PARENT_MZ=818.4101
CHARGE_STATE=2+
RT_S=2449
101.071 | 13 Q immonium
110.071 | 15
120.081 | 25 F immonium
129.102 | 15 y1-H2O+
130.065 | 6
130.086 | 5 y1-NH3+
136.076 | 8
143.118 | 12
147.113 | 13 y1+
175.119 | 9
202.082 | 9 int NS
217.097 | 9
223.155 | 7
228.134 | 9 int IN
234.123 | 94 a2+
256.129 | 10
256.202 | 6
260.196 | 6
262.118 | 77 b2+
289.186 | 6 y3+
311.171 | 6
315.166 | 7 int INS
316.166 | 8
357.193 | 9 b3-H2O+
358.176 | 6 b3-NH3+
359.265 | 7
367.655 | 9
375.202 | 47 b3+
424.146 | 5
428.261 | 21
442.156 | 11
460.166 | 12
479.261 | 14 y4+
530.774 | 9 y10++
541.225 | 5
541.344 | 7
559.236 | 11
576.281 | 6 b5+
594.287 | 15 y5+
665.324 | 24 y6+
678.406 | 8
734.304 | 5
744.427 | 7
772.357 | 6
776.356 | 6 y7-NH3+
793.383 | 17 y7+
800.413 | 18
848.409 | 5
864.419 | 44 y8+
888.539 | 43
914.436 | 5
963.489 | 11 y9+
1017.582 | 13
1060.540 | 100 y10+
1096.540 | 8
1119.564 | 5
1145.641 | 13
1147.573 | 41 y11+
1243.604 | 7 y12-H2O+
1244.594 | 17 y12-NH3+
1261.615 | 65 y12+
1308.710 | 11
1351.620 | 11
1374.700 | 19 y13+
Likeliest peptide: NFINSPVAQADW[Trp->Kynurenin]AAK
ID confidence: strong
Mods: oxidation to kynurenine on W12
Calculated mass: 1634.8053 Da
Error: +0.2 ppm
Cleavages seen: 12 of 14

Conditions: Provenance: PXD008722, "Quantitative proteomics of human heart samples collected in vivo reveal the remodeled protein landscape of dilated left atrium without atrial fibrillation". This sample is of Homo sapiens origin. The sample: material: right atrium biopsy; clinical group: mitral valve regurgitation; fraction: 10. Digest: trypsin. Fragment spectra were generated by HCD and measured on Q Exactive.